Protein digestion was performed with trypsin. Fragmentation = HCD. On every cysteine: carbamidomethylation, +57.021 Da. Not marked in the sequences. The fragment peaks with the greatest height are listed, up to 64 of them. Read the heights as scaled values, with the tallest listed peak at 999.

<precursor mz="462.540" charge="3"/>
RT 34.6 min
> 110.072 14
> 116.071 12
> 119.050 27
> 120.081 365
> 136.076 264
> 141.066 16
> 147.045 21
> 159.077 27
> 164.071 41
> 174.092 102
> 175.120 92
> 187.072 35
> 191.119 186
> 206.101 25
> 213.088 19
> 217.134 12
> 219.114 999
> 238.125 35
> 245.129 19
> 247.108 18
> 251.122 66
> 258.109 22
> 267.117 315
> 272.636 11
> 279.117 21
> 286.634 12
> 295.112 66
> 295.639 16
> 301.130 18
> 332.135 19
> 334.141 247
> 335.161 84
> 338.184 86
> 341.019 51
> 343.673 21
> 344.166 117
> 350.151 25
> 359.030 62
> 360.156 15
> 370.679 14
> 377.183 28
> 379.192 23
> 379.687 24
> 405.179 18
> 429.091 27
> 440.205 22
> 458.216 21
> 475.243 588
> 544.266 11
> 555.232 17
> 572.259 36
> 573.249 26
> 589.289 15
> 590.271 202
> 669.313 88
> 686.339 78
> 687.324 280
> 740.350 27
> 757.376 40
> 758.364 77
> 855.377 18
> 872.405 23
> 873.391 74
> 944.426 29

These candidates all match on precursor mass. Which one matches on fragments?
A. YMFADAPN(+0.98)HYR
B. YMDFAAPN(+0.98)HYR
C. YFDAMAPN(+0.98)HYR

(A)
Matched b and y ions per candidate: 13 for A, 11 for B and 10 for C.

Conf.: probable, 90%
Interpreted peaks: 219.114 internal FA, 475.243 y3, 120.081 imm(F), 267.117 a2, 687.324 y5, 136.076 imm(Y), 334.141 internal FAD, 590.271 y4, 191.119 internal FA-CO, 344.166 y5(2+), 175.120 y1, 338.184 y2, 758.364 y6, 873.391 y7, 251.122 internal MF-CO, 295.112 b2, 572.259 y4-H2O, 187.072 internal AD, 238.125 y3(2+), 944.426 y8, 159.077 internal AD-CO, 573.249 y4-NH3, 379.687 y6(2+), 258.109 internal ADA, 279.117 internal MF, 458.216 y3-NH3, 213.088 internal PN(+0.98), 301.130 internal HY, 855.377 y7-H2O, 405.179 internal FADA, 295.639 y4(2+), 110.072 imm(H)